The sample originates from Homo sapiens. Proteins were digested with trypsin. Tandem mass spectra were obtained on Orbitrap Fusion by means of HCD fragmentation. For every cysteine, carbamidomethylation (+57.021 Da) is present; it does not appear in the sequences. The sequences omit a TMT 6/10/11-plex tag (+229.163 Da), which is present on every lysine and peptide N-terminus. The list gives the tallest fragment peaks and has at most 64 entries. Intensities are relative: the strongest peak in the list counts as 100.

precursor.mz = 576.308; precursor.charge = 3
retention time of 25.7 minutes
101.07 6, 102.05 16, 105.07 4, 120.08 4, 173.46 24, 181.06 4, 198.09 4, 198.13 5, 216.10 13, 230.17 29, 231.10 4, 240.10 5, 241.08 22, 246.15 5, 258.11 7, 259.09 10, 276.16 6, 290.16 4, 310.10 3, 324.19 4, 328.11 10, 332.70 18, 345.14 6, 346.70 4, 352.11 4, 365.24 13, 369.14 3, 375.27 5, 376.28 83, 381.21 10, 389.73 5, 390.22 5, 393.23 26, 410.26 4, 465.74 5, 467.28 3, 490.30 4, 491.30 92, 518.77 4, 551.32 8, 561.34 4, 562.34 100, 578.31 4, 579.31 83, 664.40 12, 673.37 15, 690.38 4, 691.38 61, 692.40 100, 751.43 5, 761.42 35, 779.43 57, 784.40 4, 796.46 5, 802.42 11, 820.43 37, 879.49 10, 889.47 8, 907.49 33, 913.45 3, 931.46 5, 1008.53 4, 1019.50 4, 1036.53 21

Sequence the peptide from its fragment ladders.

Precursor m/z = 576.308, charge = 3+, neutral mass = 1725.902 Da.

y series | from C-terminus | start H2O + H+ (19.018):
y1 376.28: +357.26 = K(+229.16)
y2 491.30: +115.02 = D
y3 562.34: +71.04 = A
y4 691.38: +129.04 = E
y5 820.43: +129.05 = E
Whole peptide (MH+) minus the last y ion: 906.48 = residues left unassigned

In the b series, reading runs from the N-terminus and begins at a proton (1.007):
b1 393.23: +392.22 = Y with the terminal +229.16
b2 579.31: +186.08 = W
b3 692.40: +113.09 = L/I
b4 779.43: +87.03 = S
b5 907.49: +128.06 = Q
b6 1036.53: +129.04 = E

So the match is YWLSQEEADK, and its mass works out to 1725.898 Da. The mass differences alone cannot distinguish L from I.

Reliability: 0.99
Fragment matches: 101.07: imm(Q), 102.05: imm(E), 198.09: internal SQ-H2O, 216.10: internal SQ, 230.17: whole tag, 231.10: internal EE-CO, 240.10: internal QE-H2O, 241.08: internal EE-H2O, 246.15: y2^2+, 258.11: internal QE, 259.09: internal EE, 345.14: internal SQE, 365.24: a1, 376.28: y1, 393.23: b1, 465.74: y6-H2O^2+, 491.30: y2, 551.32: a2, 562.34: y3, 579.31: b2, 664.40: a3, 673.37: y4-H2O, 691.38: y4, 692.40: b3, 751.43: a4, 761.42: b4-H2O, 779.43: b4, 802.42: y5-H2O, 820.43: y5, 879.49: a5, 889.47: b5-H2O, 907.49: b5, 931.46: y6-NH3, 1008.53: a6, 1019.50: b6-NH3, 1036.53: b6